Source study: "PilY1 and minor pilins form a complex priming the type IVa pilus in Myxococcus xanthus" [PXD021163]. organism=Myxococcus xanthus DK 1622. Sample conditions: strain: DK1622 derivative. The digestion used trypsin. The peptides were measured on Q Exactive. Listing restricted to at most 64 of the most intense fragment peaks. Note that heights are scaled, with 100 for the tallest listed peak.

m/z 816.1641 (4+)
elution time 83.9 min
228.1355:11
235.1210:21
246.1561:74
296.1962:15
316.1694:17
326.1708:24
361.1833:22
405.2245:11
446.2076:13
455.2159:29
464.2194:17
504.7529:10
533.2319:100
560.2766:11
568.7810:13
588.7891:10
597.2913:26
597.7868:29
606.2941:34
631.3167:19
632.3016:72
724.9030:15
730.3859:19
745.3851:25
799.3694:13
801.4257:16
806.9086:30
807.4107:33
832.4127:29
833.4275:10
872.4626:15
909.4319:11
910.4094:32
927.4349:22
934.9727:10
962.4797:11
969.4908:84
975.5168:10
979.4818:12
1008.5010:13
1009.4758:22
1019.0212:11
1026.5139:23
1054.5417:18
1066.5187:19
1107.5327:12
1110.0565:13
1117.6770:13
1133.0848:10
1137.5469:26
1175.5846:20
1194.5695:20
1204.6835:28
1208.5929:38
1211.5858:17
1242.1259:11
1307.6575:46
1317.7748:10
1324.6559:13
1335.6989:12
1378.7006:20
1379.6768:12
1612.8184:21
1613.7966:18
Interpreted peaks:
m/z 246.1561: y2 +AR
m/z 361.1833: y3 +D
m/z 533.2319: y5 +GD
m/z 632.3016: y6 +V
m/z 745.3851: y7 +L
m/z 832.4127: y8 +S
m/z 979.4818: y9 +F
m/z 1066.5187: y10 +S
m/z 1137.5469: y11 +A
m/z 1208.5929: y12 +A
m/z 1307.6575: y13 +V
m/z 1378.7006: y14 +A
m/z 1612.8184: y16 +PH
m/z 806.9086: y16++
m/z 969.4908: y19++ +PVE
m/z 1054.5417: y21++ +GL
m/z 799.3694: b7
m/z 927.4349: b8 +Q
m/z 464.2194: b8++
m/z 1211.5858: b11 +VQG
m/z 606.2941: b11++
m/z 1324.6559: b12 +L
m/z 560.2766: y11-H2O++
m/z 1110.0565: y22-NH3++
m/z 909.4319: b8-H2O
m/z 910.4094: b8-NH3
m/z 455.2159: b8-H2O++
m/z 1008.5010: b9-H2O
m/z 1009.4758: b9-NH3
m/z 504.7529: b9-H2O++
m/z 568.7810: b10-H2O++
m/z 597.2913: b11-H2O++
m/z 597.7868: b11-NH3++
m/z 1019.0212: b19-NH3++
m/z 1133.0848: b22-H2O++
m/z 228.1355: QV internal
m/z 235.1210: PH internal
m/z 326.1708: PVE internal
m/z 405.2245: PHAV internal
m/z 631.3167: PVEPHA internal
m/z 807.4107: y16++ iso1
First choice: QALDHFSQVQGLPVEPHAVAASFSLVGDDAR
Reliability: almost certain, 99%
PTMs: none; Molecular formula: C144H221N41O46; Error: +1.8 ppm; Matched intensity: 77%; Bonds covered: 18 of 30; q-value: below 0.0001; Protein: Peptidase, M50 family (MXAN_6305, Q1CYU3); Neutral mass: 3260.627 Da; Order not shown by the fragments: Q1-S7, V9-Q10, P13-E15, P16-H17, G27-D28, A30-R31